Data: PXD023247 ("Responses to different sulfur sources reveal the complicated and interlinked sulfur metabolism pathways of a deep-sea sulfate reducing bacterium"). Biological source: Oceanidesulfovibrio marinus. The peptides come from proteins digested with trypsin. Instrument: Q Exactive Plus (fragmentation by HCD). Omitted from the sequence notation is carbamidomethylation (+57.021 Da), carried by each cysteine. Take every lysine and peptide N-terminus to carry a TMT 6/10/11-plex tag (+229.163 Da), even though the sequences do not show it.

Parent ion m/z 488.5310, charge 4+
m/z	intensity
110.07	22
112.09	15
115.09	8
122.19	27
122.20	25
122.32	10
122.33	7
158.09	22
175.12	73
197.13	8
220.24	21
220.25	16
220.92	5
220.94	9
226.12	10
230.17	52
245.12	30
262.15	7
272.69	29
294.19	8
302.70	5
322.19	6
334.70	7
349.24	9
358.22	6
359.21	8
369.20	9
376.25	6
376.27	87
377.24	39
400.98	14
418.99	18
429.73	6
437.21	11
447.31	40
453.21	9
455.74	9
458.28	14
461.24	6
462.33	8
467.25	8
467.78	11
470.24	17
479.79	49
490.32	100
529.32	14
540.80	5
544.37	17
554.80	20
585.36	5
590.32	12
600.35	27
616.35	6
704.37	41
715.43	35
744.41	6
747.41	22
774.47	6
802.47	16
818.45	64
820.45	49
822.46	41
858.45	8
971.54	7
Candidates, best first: {"EVASQNIHAIDPAK": 0.99}
PTMs: only the fixed ones
Chemical formula: C80[13C]8H145N21[15N]2O26
Mass error: +0.4 ppm
Intensity explained: 32%
Cleavages seen: 12 of 13
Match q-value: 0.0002
Neutral mass: 1950.095 Da
Stretches of unproven order: I10-D11
Ions assigned: 110.07 is imm. H, 230.17 is whole tag, 272.69 is y3++, 322.19 is int(IHA), 359.21 is b1, 376.27 is y1, 437.21 is int(HAID), 447.31 is y2, 458.28 is b2, 529.32 is b3, 544.37 is y3, 554.80 is b8++, 590.32 is b9++, 616.35 is b4, 704.37 is b11++, 744.41 is b5, 747.41 is y12++, 858.45 is b6, 971.54 is b7